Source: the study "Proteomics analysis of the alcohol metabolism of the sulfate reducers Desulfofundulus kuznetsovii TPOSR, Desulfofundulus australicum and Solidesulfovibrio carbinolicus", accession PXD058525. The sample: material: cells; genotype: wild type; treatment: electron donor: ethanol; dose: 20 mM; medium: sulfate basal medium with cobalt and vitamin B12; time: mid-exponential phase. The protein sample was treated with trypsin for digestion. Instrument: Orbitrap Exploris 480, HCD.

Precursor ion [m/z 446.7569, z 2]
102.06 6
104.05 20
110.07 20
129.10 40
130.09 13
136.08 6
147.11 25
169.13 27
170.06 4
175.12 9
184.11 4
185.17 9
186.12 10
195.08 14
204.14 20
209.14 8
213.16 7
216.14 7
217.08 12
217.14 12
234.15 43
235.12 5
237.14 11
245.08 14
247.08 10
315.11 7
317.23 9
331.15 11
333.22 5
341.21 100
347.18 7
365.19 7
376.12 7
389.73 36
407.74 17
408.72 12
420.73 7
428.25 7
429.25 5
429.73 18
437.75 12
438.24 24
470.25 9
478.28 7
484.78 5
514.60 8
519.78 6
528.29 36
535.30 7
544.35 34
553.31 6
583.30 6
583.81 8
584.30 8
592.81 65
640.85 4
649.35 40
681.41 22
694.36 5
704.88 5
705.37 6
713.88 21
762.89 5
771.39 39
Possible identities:
1) NPHVQLGK 99%
PTMs: none
Error: +7.4 ppm
Backbone bonds with an ion: 5 of 7
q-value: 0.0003
From protein: Pyruvate carboxylase (C3Y92_12890, A0A4P6HN69)
Precursor neutral mass: 891.499 Da
Cleavage: one end was not made by the enzyme
Order not fixed by the main ion series: V4-L6
Labelled peaks:
imm H: 110.07
y1-H2O: 129.10
y1-NH3: 130.09
y1: 147.11
a2: 184.11
y2-H2O: 186.12
b2-NH3: 195.08
y2: 204.14
b3-H2O: 331.15
y6^2+: 341.21
b7-NH3^2+: 365.19
y7^2+: 389.73
y4-NH3: 428.25
p-H2O^2+: 437.75
p-NH3^2+: 438.24
int HVQL: 478.28
y5: 544.35
y6: 681.41